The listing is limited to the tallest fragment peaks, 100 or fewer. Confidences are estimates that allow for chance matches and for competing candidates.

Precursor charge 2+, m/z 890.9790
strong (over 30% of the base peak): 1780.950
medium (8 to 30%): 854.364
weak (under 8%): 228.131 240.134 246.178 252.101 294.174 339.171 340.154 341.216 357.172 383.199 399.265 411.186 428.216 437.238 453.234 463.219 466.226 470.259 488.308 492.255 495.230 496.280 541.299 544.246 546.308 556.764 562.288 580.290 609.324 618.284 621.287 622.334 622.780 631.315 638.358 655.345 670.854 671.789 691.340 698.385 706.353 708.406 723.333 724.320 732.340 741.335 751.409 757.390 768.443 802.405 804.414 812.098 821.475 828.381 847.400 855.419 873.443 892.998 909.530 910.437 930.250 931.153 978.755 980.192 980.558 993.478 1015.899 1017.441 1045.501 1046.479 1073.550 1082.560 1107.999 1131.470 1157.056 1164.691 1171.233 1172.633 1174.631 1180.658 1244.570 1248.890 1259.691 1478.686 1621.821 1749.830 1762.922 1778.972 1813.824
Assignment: KNDPYALASLVSFEVK
Reliability: 90%
Chemical formula: C82H129N19O25; Mass error: +1.5 ppm; Bonds covered: 7 of 15; Protein match: Integrin alpha-8 (ITGA8, P53708); Protein's organism: Homo sapiens; Residues the ladder does not order: K1-Y5, A6-L7, S12-E14, V15-K16
Peak assignments:
246.178 y2
428.216 b8-18^2+
609.324 y5
618.284 b5
655.345 y12-17^2+
802.405 b7
821.475 y7
855.419 b8-18
873.443 b8
1073.550 b10
1172.633 b11
1780.950 p

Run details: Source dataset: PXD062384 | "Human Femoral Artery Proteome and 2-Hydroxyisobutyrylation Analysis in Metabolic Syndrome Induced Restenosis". The sample comes from Homo sapiens. Digestion: trypsin. Instrument: timsTOF Pro. Fragment peaks have been charge-reduced to 1+ wherever their charge could be determined.